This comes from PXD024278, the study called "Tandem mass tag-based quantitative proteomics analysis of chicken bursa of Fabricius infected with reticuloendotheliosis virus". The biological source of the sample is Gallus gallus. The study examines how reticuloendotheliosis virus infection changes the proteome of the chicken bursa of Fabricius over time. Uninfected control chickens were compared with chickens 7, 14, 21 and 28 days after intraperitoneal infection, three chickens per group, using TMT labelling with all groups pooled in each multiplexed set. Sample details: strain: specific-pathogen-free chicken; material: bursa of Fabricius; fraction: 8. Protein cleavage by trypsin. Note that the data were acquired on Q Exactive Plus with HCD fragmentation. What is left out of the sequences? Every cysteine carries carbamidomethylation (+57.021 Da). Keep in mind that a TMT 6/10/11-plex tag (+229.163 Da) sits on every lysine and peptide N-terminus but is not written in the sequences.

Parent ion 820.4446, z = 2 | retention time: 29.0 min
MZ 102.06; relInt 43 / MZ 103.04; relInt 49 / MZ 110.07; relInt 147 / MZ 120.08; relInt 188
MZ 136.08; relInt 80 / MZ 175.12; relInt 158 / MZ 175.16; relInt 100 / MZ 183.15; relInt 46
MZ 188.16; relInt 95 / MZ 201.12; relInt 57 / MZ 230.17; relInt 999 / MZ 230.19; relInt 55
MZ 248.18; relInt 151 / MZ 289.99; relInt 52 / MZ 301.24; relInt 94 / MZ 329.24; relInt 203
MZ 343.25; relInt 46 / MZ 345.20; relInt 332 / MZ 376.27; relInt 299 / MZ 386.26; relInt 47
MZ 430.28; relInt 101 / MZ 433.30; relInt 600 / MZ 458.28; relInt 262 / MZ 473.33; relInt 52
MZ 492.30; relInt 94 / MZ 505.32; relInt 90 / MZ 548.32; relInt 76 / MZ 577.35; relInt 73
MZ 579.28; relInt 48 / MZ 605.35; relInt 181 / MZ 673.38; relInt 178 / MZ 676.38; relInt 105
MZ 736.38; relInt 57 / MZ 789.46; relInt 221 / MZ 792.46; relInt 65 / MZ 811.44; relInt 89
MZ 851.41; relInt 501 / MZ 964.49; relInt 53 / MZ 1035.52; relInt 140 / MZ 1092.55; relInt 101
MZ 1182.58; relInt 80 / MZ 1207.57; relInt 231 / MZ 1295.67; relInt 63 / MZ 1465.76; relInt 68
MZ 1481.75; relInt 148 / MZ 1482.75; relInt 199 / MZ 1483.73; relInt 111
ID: DLFMDIQDGK
Chance of being right: 99%
Calculated monoisotopic mass: 1638.8693 Da
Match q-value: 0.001
Protein match: Calmin (CLMN, A0A8V0Z3B8)
Residues: 79-88
Organism: Gallus gallus
Neutral mass: 1638.875 Da
Matched peaks: 376.27 is y1+ | 433.30 is y2+ | 548.32 is y3+ | 676.38 is y4+ | 789.46 is y5+ | 1035.52 is y7+ | 1295.67 is y9+ | 345.20 is b1+ | 458.28 is b2+ | 605.35 is b3+ | 736.38 is b4+ | 851.41 is b5+ | 964.49 is b6+ | 1092.55 is b7+ | 1207.57 is b8+ | 430.28 is a2+ | 577.35 is a3+ | 811.44 is parent-H2O++ | 120.08 is F immonium | 230.17 is cleaved tag